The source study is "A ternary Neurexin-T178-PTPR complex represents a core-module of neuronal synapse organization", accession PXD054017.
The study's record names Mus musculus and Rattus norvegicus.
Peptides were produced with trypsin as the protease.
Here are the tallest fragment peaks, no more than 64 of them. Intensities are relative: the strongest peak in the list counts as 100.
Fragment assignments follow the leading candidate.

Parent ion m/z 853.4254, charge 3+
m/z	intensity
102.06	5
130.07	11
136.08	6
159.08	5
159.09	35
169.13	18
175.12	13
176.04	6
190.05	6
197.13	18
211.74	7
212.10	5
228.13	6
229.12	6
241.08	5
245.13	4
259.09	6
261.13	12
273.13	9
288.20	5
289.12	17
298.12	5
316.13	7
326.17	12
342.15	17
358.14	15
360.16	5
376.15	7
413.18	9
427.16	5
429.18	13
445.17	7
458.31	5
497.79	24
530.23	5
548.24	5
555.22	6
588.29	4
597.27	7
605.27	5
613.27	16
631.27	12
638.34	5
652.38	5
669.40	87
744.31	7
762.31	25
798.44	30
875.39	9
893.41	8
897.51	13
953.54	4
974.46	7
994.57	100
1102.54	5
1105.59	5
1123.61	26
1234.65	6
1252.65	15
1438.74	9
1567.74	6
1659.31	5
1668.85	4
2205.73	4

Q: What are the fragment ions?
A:
m/z 175.12: y1 +R
m/z 288.20: y2 +I
m/z 458.31: y4 +GL
m/z 669.40: y6 +PN
m/z 798.44: y7 +E
m/z 897.51: y8 +V
m/z 994.57: y9 +P
m/z 497.79: y9 2+
m/z 1123.61: y10 +E
m/z 1252.65: y11 +E
m/z 1438.74: y12 +W
m/z 176.04: b1 +[Formyl]-M[Oxidation]
m/z 289.12: b2 +L
m/z 376.15: b3 +S
m/z 548.24: b5 +AT
m/z 893.41: b8 +TMI
m/z 652.38: y6-NH3
m/z 1105.59: y10-H2O
m/z 1234.65: y11-H2O
m/z 358.14: b3-H2O
m/z 429.18: b4-H2O
m/z 530.23: b5-H2O
m/z 631.27: b6-H2O
m/z 762.31: b7-H2O
m/z 875.39: b8-H2O
m/z 974.46: b9-H2O
m/z 261.13: a2
m/z 159.08: SA internal
m/z 169.13: PV-CO internal
m/z 197.13: PV internal
m/z 212.10: PN internal
m/z 228.13: VQ internal
m/z 229.12: VE internal
m/z 241.08: EE-H2O internal
m/z 245.13: MI internal
m/z 259.09: EE internal
m/z 298.12: WE-H2O internal
m/z 316.13: WE internal
m/z 326.17: EPV internal
m/z 427.16: WEE-H2O internal
m/z 445.17: WEE internal
m/z 102.06: immonium E
m/z 159.09: immonium W

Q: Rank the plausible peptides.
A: [Formyl]-M[Oxidation]LSATTMIVQWEEPVEPNGLIR
ID confidence: 0.85

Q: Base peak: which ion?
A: Ion: y9. m/z: 994.57. Corresponds to the last 9 residues (PVEPNGLIR), charge 1+.

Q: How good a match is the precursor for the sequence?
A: Error in ppm: -0.5 (calculated m/z 853.4258).

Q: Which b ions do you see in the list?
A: b1, b2, b3, b5 and b8.